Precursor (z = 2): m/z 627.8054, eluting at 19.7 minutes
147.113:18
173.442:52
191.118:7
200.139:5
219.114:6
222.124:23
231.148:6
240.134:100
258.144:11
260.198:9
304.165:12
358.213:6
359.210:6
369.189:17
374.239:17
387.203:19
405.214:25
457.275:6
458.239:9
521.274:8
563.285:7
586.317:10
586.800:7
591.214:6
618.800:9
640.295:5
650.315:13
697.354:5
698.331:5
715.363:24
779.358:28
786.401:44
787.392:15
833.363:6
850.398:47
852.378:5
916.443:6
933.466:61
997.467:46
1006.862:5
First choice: EKFAEEM(+15.99)NLK 0.99
Calculated monoisotopic mass: 1253.5962 Da
Bonds covered: 9 of 9
Source protein: Ornithine cyclodeaminase (CD630_05440, Q188Y6)
Observed mass: 1253.596 Da
Ion assignments: y1+ 147.113 | y2+ 260.198 | y3+ 374.239 | y4+ 521.274 | y5+ 650.315 | y6+ 779.358 | y7+ 850.398 | y8+ 997.467 | y9++ 563.285 | b2+ 258.144 | b3+ 405.214 | y4-CH4SO+ 457.275 | y5-CH4SO+ 586.317 | y6-CH4SO+ 715.363 | y7-CH4SO+ 786.401 | y7-NH3+ 833.363 | y8-CH4SO+ 933.466 | b2-H2O+ 240.134 | b3-H2O+ 387.203 | b4-H2O+ 458.239 | precursor-H2O++ 618.800 | internal FA-CO 191.118 | internal FA 219.114

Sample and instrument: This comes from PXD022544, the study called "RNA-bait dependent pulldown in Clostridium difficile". The sample was obtained from Clostridioides difficile 630. Recorded for this sample: strain: 630; material: cell lysate; extract: RNA-bait pull-down eluate (streptavidin beads). Proteolysis: trypsin. Spectra from Orbitrap Fusion, fragmentation method HCD.